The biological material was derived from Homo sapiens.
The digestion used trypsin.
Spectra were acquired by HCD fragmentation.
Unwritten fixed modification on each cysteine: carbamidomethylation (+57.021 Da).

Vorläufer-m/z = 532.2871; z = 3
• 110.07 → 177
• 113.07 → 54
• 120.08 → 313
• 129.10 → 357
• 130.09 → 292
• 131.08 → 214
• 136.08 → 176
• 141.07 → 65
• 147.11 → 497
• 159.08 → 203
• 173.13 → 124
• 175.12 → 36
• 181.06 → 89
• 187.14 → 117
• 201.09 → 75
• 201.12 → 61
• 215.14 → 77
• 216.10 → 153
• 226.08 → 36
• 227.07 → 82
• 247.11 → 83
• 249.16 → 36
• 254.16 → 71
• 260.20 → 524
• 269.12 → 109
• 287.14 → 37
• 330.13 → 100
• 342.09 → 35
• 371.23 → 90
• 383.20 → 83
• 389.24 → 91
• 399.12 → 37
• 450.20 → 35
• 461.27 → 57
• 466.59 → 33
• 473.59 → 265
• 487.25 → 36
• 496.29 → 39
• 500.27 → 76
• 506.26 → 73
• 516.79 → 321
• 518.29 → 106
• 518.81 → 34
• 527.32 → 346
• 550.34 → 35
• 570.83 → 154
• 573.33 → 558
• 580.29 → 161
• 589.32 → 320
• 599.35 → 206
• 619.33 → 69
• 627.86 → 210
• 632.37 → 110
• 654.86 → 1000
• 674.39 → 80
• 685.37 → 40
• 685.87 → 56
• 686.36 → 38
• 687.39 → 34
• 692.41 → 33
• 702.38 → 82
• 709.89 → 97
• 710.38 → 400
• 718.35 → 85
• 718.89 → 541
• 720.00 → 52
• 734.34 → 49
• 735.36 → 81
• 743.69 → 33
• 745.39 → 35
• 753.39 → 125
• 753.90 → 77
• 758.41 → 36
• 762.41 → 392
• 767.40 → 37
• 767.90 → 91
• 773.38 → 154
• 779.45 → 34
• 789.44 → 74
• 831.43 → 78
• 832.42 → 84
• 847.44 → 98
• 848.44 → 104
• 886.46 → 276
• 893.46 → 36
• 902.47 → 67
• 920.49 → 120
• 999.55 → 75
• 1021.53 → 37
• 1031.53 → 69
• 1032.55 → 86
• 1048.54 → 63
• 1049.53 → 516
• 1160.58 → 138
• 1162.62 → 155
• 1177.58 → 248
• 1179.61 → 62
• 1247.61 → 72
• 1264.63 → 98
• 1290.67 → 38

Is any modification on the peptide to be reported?
None to report.

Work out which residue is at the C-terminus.
Lysine, written K.

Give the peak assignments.
147.11	y1 +K
260.20	y2 +I
389.24	y3 +E
518.29	y4 +E
589.32	y5 +A
789.44	y7 +SI
516.79	y9(2+) +SR
573.33	y10(2+) +L
654.86	y11(2+) +Y
718.89	y12(2+) +Q
762.41	y13(2+) +S
159.08	b2 +AS
287.14	b3 +Q
450.20	b4 +Y
129.10	y1-H2O
130.09	y1-NH3
371.23	y3-H2O
500.27	y4-H2O
685.37	y6-NH3
709.89	y12-H2O(2+)
710.38	y12-NH3(2+)
141.07	b2-H2O
269.12	b3-H2O
131.08	a2
173.13	internal LS-CO
201.09	internal AE
201.12	internal LS
216.10	internal SQ
330.13	internal AEE
136.08	imm Y

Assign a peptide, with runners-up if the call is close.
1) ASQYLSRSIAEEIK 99%

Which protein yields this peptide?
Ankyrin repeat domain-containing protein SOWAHC (SOWAHC, Q53LP3), residues 378 to 391.

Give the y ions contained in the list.
y1, y2, y3, y4, y5, y7, y9, y10, y11, y12 and y13.

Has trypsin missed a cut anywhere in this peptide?
Yes; the enzyme missed 1, after R7.